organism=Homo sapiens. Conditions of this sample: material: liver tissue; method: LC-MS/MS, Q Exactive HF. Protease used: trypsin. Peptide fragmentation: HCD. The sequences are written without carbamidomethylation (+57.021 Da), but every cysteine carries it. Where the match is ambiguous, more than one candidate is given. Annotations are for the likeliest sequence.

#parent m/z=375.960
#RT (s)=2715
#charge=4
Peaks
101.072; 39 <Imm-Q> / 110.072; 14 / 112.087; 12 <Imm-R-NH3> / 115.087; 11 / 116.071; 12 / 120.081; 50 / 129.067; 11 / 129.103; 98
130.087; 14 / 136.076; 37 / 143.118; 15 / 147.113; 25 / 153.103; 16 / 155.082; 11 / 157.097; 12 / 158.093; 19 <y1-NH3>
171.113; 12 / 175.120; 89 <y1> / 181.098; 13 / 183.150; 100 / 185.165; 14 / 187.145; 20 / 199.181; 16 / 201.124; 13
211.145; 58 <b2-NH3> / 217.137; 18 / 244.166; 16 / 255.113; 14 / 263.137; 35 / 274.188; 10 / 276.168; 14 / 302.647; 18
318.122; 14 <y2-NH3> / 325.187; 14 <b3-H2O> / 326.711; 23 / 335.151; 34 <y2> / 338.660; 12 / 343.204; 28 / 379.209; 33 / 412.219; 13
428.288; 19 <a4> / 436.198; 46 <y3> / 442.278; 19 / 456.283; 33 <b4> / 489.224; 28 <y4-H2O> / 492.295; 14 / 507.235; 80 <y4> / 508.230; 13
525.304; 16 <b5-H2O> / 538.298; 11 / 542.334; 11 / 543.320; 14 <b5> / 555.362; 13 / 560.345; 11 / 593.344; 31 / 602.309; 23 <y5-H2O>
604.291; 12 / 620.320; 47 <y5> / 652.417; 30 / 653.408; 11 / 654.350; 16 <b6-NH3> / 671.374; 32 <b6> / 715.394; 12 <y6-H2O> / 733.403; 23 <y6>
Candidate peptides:
1. KVDLSQPLIATCR (99%)
Elemental formula: C64H113N19O20S | Intensity explained: 42% | Protein's organism: Homo sapiens | Order not fixed by the main ion series: K1-L4